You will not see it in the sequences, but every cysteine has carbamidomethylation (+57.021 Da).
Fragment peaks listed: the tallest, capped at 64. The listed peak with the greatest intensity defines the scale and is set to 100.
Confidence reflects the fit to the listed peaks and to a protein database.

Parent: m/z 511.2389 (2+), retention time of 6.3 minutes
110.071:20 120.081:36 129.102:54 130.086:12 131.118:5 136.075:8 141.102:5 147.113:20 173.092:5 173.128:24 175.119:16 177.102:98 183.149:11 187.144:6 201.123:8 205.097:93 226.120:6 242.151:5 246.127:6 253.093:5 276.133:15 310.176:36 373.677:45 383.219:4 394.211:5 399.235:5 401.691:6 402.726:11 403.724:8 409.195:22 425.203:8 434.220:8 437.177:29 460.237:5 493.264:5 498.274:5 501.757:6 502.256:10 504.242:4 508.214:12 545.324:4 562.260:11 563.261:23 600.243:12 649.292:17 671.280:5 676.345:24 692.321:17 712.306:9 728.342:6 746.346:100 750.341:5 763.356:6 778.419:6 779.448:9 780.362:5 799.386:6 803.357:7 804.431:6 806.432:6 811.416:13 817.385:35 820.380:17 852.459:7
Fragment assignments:
m/z 147.113: y1 +K
m/z 310.176: y2 +Y
m/z 425.203: y3 +D
m/z 562.260: y4 +H
m/z 649.292: y5 +S
m/z 746.346: y6 +P
m/z 373.677: y6 2+
m/z 817.385: y7 +A
m/z 409.195: y7 2+
m/z 205.097: b2 +GF
m/z 276.133: b3 +A
m/z 712.306: b7
m/z 129.102: y1-H2O
m/z 130.086: y1-NH3
m/z 728.342: y6-H2O
m/z 177.102: a2
m/z 253.093: int. HD
m/z 437.177: int. PSHD
m/z 600.243: int. PSHDY
m/z 110.071: immonium H
m/z 120.081: immonium F
m/z 136.075: immonium Y
Assignment: GFAPSHDYK (prob. 99%)
Elemental formula: C47H64N12O14
Monoisotopic mass: 1020.4665 Da
Precursor mass error: -3.2 ppm
Explained intensity: 66%
Bond coverage: 7 of 8
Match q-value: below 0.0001
Neutral mass: 1020.463 Da
Residues the ladder does not order: G1-F2

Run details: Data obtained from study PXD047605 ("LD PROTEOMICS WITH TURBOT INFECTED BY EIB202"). The sample is from Scophthalmus maximus. Conditions of this sample: material: liver lipid droplets; time: 48 hours post-injection; treatment: PBS injection (control). Protease: trypsin. Instrument: Q Exactive HF (fragmentation by HCD).